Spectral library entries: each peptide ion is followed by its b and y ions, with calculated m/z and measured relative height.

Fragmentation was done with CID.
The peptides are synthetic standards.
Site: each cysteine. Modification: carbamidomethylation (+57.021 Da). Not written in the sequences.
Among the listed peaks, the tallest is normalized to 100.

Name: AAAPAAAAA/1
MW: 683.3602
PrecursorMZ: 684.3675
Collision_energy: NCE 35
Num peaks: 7
311.1714 5 b4
382.2085 11 b5
453.2456 24 b6
471.2562 44 y6
524.2827 66 b7
542.2933 11 y7
595.3198 100 b8

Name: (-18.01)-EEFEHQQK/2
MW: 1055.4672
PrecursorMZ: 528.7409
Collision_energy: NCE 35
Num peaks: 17
241.0819 8 b2
270.6481 9 y4^2
275.1714 15 y2
327.6295 2 b5^2
335.1694 50 y5^2
388.1503 100 b3
391.6588 11 b6^2
403.2299 30 y3
408.7036 96 y6^2
473.2249 4 y7^2
517.1929 11 b4
540.2889 97 y4
654.2518 68 b5
669.3315 49 y5
782.3104 54 b6
816.3999 9 y6
910.3690 56 b7

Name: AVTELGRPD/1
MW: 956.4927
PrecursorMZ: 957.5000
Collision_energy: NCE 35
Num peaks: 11
387.1987 1 y3
401.2031 5 b4
444.2201 3 y4
514.2871 8 b5
557.3042 46 y5
571.3086 5 b6
686.3468 4 y6
727.4097 100 b7
787.3945 7 y7
824.4625 21 b8
886.4629 2 y8

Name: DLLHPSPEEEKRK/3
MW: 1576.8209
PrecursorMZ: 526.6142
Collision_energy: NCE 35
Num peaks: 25
216.1581 1 y3^2
229.1183 10 b2
280.6794 2 y4^2
303.2139 2 y2
342.2024 2 b3
345.2007 3 y5^2
431.3089 3 y3
445.2243 3 b8^2
458.2484 13 y7^2
479.2613 23 b4
501.7644 3 y8^2
509.7456 1 b9^2
550.2908 100 y9^2
560.3515 2 y4
618.8202 50 y10^2
663.3461 1 b6
675.3622 12 y11^2
689.3940 3 y5
716.3650 3 b12^2
889.4414 3 b8
915.4894 3 y7
1002.5214 3 y8
1018.4840 2 b9
1099.5742 3 y9
1147.5266 1 b10

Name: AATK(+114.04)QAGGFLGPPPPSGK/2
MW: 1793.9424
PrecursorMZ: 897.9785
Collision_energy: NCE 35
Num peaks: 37
291.1663 1 y3
388.2191 8 y4
425.2451 3 y9^2
485.2718 27 y5
486.2671 10 b4
498.7793 2 y10^2
530.2827 1 b10^2
555.8007 2 y12^2
582.3246 37 y6
614.3256 15 b5
679.3774 94 y7
685.3628 23 b6
704.3726 1 b14^2
736.3988 100 y8
742.3842 10 b7
752.8990 1 b15^2
776.4175 22 y15^2
796.4150 3 b16^2
799.4057 7 b8
824.9257 5 b17^2
826.9414 35 y16^2
849.4828 39 y9
862.4600 5 y17^2
946.4741 18 b9
996.5513 16 y10
1053.5728 28 y11
1059.5582 65 b10
1110.5942 81 y12
1116.5796 72 b11
1181.6313 57 y13
1213.6324 24 b12
1309.6899 27 y14
1310.6852 25 b13
1407.7379 8 b14
1504.7906 2 b15
1591.8228 3 b16
1648.8442 3 b17